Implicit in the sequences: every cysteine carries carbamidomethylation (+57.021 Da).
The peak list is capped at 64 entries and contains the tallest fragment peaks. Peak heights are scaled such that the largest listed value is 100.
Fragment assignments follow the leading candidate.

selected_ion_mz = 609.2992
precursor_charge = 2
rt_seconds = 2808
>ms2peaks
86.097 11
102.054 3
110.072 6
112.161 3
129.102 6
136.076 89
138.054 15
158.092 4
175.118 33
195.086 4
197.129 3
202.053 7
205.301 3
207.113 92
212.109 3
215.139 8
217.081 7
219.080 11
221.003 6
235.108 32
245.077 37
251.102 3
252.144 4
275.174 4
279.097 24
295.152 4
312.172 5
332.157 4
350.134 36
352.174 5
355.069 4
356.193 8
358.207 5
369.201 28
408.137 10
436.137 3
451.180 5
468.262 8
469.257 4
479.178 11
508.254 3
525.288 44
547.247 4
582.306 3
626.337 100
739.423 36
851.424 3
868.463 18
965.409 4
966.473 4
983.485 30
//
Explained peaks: 86.097 [imm(L/I)], 102.054 [imm(E)], 110.072 [imm(H)], 136.076 [imm(Y)], 158.092 [y1-NH3], 175.118 [y1], 195.086 [GH internal], 197.129 [IT-H2O internal], 207.113 [a2], 215.139 [IT internal], 217.081 [DE-CO internal], 235.108 [b2], 245.077 [DE internal], 251.102 [YD-CO internal], 279.097 [YD internal], 295.152 [y2-NH3], 350.134 [b3], 352.174 [y3-NH3], 369.201 [y3], 408.137 [YDE internal], 451.180 [a4], 468.262 [y4], 479.178 [b4], 525.288 [y5], 626.337 [y6], 739.423 [y7], 868.463 [y8], 966.473 [y9-NH3], 983.485 [y9]
Top hit: AYDEITGVGHR (0.99)
Precursor mass error: +0.2 ppm
Protein's organism: Streptococcus pneumoniae
Order not fixed by the main ion series: A1-Y2, G9-H10

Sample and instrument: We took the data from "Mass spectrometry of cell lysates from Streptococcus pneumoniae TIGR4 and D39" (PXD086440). The study's record names Streptococcus pneumoniae TIGR4 and Streptococcus pneumoniae D39. Sample conditions: strain: TIGR4; genotype: wild type; material: cell lysate; extract: size-exclusion fractions 4-5, >10 kDa, SDS-PAGE band. Protein cleavage by trypsin. Spectra were acquired on Q Exactive HF.